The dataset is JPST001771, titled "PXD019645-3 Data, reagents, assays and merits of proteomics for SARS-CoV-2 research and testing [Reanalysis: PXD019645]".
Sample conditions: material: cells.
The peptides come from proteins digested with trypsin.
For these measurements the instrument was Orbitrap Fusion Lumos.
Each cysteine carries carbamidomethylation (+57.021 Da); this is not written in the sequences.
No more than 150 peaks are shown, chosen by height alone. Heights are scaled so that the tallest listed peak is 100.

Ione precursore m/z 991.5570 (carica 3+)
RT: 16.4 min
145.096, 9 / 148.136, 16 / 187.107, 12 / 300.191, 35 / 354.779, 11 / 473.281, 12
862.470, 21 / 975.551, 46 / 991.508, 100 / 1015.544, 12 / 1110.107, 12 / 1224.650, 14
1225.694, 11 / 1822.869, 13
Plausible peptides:
  SVLLITQHLSLVEQADHILFLEGGAIR (0.60)
  anything else (0.40)
Assignments:
187.107,b2
300.191,b3
473.281,y5
862.470,y8
975.551,y9
1225.694,y11